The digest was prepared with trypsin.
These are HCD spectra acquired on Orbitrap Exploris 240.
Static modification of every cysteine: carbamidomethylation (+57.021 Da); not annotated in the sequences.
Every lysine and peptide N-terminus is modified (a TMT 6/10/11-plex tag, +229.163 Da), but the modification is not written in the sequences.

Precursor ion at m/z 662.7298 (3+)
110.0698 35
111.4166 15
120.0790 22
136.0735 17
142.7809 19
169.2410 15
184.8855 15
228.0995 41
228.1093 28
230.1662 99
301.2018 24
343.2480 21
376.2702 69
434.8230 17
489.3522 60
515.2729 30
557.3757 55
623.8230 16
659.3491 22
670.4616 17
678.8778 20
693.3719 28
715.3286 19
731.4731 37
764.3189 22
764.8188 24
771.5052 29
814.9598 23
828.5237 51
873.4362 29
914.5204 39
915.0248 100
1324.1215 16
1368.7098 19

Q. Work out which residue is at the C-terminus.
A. It is lysine (K).

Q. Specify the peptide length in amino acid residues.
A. 13 residues in total.

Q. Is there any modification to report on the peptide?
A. No, nothing to report.

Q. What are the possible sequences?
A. AQTEVDRLLEILK (high)

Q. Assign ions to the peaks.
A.
y1 376.27
y2 489.35
y4 731.47
y7++ 557.38
b1 301.20
b4 659.35
b6 873.44
b7++ 515.27
intact tag 230.17

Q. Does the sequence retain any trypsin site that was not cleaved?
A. 1 skipped, after R7.

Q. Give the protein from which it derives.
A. ELKS/Rab6-interacting/CAST family member 1 (Erc1, Q99MI1), residues 754 to 766.

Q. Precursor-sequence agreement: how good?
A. We calculate m/z 662.7382, so the error is -12.6 ppm.